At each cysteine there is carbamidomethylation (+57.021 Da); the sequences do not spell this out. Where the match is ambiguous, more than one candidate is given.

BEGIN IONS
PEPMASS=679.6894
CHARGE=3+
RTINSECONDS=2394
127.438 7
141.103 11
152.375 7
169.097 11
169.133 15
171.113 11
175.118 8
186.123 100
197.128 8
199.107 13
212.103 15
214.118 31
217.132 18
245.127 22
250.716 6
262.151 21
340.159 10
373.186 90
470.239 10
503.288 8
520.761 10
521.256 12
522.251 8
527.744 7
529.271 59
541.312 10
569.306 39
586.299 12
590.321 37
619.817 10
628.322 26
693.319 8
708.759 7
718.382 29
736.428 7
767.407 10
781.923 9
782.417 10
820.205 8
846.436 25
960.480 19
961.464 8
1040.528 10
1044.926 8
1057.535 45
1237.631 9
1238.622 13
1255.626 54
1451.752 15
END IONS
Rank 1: NVPFQPVPTPNQQSLQSR - confident, 99%
Mass error: +1.2 ppm; Protein match: WD repeat-containing protein wdr-5.3 (wdr-5.3, Q23256)
Matched peaks: {"int(VP-CO)": 169.133, "int(PT-CO)": 171.113, "y1": 175.118, "a2": 186.123, "int(VP)": 197.128, "int(PT)": 199.107, "int(PN)": 212.103, "b2": 214.118, "y2-NH3": 245.127, "y2": 262.151, "int(PNQ)": 340.159, "y3-NH3": 373.186, "int(PFQP)": 470.239, "y4": 503.288, "y9-NH3 2+": 520.761, "y9 2+": 529.271, "int(PFQPV)": 569.306, "b5": 586.299, "y5": 590.321, "y11 2+": 628.322, "y6": 718.382, "b7": 782.417, "y7": 846.436, "y8": 960.480, "y9": 1057.535, "y11-H2O": 1237.631, "y11-NH3": 1238.622, "y11": 1255.626, "y13": 1451.752}

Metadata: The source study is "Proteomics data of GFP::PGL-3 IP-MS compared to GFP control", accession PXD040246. Sample: Caenorhabditis elegans. Sample conditions: material: embryos; treatment: heat stress (26 °C); extract: GFP-Trap immunoprecipitation. Protein digestion was performed with trypsin. How were the spectra acquired? On Orbitrap Exploris 480, using HCD.